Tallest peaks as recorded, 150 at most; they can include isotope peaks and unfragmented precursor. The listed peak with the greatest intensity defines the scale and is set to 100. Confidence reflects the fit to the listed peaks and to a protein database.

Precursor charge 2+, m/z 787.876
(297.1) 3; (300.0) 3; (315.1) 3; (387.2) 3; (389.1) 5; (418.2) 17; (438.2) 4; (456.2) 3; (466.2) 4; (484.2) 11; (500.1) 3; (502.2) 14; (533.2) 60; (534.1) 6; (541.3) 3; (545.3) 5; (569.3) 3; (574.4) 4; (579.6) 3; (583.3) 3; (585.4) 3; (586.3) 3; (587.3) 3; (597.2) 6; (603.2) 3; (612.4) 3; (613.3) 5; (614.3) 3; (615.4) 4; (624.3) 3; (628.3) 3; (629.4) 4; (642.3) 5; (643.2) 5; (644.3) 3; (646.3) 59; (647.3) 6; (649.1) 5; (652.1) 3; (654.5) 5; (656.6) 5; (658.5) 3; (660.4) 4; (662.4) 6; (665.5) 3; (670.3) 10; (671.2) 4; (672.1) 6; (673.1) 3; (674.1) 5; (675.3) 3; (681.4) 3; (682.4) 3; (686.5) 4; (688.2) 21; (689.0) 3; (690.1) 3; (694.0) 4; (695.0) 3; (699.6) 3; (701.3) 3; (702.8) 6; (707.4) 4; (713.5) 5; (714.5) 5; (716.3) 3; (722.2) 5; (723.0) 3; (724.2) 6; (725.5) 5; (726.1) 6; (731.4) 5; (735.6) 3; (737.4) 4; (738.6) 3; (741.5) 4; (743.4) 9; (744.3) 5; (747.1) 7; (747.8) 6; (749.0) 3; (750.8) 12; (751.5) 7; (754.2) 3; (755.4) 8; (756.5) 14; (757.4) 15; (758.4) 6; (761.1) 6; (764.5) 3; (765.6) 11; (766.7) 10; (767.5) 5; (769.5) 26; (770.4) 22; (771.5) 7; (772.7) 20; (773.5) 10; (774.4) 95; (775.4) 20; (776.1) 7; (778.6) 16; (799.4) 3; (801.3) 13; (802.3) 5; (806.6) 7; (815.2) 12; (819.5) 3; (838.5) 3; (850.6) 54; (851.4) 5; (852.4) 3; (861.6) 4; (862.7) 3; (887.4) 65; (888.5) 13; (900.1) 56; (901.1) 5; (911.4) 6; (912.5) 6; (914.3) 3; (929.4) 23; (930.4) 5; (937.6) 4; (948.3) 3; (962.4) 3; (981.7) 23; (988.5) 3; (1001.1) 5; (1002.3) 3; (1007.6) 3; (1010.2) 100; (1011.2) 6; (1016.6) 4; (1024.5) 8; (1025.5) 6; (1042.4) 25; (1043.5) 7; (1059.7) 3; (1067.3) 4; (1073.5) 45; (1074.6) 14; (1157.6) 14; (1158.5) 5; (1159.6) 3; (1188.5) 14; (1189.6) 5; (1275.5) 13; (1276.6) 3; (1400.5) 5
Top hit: LGESDWLQIDQDR (prob. 0.99)
Elemental formula: C67H103N19O25 | Theoretical neutral mass: 1573.7372 Da | Cleavages seen: 9 of 12 | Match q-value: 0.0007 | Observed mass: 1573.737 Da
Assigned peaks:
- y6, 774.4
- y7, 887.4
- y4, 533.2
- y5, 646.3
- y8, 1073.5
- b9, 1042.4
- b8, 929.4
- b6, 688.2
- y6 iso1, 775.4
- y3, 418.2
- y6-NH3, 757.4
- y8 iso1, 1074.6
- b10, 1157.6
- y9, 1188.5
- b5, 502.2
- y10, 1275.5
- b7, 801.3
- y7 iso1, 888.5
- b5-H2O, 484.2
- b6-H2O, 670.3
- b9-H2O, 1024.5
- b9 iso1, 1043.5
- y5 iso1, 647.3
- b8-H2O, 911.4
- y4 iso1, 534.1
- y6-NH3 iso1, 758.4
- b7 iso1, 802.3
- y9 iso1, 1189.6
- b12, 1400.5
- b10 iso1, 1158.5
- b8 iso1, 930.4
- b6-H2O iso1, 671.2
- y10 iso1, 1276.6
- b4, 387.2
- b6 iso1, 689.0

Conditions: Proteins were proteolysed with trypsin. Spectra were acquired by CID fragmentation; the instrument was LTQ Orbitrap Velos. MS2 resolution: low (0.5 m/z tolerance).